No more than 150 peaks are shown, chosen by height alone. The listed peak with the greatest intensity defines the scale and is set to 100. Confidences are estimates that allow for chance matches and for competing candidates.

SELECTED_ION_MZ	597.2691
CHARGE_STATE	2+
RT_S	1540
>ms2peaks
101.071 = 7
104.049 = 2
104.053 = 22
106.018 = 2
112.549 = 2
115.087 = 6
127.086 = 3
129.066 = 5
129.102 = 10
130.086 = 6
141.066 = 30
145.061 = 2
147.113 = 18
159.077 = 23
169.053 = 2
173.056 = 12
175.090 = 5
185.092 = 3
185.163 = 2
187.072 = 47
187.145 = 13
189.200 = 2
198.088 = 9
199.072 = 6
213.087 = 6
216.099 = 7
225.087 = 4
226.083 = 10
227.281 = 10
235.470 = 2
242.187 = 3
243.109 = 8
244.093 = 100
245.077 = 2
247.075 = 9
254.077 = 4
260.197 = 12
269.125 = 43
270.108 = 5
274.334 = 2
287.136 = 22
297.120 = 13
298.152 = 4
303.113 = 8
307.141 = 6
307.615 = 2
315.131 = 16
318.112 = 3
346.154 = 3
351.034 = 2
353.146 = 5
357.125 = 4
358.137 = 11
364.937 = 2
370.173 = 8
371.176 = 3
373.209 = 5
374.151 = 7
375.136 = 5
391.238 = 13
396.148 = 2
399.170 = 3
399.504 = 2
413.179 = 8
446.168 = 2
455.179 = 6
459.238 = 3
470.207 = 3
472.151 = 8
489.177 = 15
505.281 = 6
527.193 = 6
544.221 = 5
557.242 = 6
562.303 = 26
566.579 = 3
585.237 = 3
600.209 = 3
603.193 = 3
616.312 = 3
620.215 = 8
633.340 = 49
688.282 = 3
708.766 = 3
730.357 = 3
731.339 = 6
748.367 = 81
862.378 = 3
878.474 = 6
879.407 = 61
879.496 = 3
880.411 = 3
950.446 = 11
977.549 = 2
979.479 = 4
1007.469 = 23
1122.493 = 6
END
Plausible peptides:
1. ADGAMDAGNMLK [0.99]
Modified residues: none | Elemental formula: C47H80N14O18S2 | Precursor error: +1.7 ppm | Share of listed intensity explained: 69% | Cleavages seen: 11 of 11 | Measured neutral mass: 1192.524 Da
Explained peaks: 101.071 int(GA-CO), 104.053 imm. M, 129.066 int(GA), 129.102 y1-H2O, 130.086 y1-NH3, 145.061 int(DG-CO), 147.113 y1, 159.077 a2, 173.056 int(DG), 187.072 b2, 216.099 a3, 226.083 b3-H2O, 242.187 y2-H2O, 243.109 int(AGN), 244.093 b3, 247.075 int(MD), 260.197 y2, 287.136 a4, 297.120 b4-H2O, 303.113 int(GNM), 315.131 b4, 318.112 int(AMD), 358.137 int(DAGN), 374.151 int(AGNM), 375.136 int(DGAM), 391.238 y3, 446.168 b5, 505.281 y4, 562.303 y5, 616.312 y6-NH3, 633.340 y6, 730.357 y7-H2O, 731.339 y7-NH3, 748.367 y7, 862.378 y8-NH3, 879.407 y8, 880.411 y8 M+1, 950.446 y9, 1007.469 y10, 1122.493 y11

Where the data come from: enzyme=trypsin. These are HCD spectra.